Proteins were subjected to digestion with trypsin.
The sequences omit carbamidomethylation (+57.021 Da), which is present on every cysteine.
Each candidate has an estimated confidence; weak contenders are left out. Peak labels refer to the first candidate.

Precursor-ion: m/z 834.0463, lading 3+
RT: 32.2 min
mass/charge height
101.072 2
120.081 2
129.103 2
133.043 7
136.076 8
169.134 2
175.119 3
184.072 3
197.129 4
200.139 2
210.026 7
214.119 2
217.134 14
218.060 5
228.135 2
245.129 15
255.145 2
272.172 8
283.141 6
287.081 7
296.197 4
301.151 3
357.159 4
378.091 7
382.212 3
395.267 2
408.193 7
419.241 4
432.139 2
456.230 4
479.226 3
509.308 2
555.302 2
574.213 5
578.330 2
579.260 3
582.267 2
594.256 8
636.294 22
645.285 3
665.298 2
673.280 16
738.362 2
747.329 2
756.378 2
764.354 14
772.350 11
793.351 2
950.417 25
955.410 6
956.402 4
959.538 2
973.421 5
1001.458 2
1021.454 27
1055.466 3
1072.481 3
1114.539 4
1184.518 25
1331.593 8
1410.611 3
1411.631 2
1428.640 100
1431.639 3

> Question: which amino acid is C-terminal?
It is arginine (R).

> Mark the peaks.
y1 at 175.119 | y2 at 272.172 | y3 at 419.241 | y5 at 636.294 | y6 at 764.354 | y8 at 950.417 | y9 at 1021.454 | y10 at 1184.518 | y11 at 1331.593 | y12 at 1428.640 | b2 at 218.060 | b3 at 378.091 | b5 at 574.213 | b6 at 673.280 | b7 at 772.350 | b9 at 973.421 | y2-NH3 at 255.145 | y6-NH3 at 747.329 | b9-H2O at 955.410 | b9-NH3 at 956.402 | b10-NH3 at 1055.466 | a6 at 645.285 | int. PV-CO at 169.134 | int. PV at 197.129 | int. VN at 214.119 | int. PF-CO at 217.134 | int. PF at 245.129 | int. VNS-H2O at 283.141 | int. PVV at 296.197 | int. VNS at 301.151 | int. CPV at 357.159 | int. PVVV at 395.267 | int. PFY at 408.193 | int. CPVV at 456.230 | int. PVVVN at 509.308 | int. PFYAD at 594.256 | int. PFYADA at 665.298 | imm(Q) at 101.072 | imm(F) at 120.081 | imm(C(cam)) at 133.043 | imm(Y) at 136.076

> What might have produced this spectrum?
GCCPVVVNSVPFYADAQGCFPR, almost certain, 99%

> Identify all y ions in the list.
y1, y2, y3, y5, y6, y8, y9, y10, y11 and y12.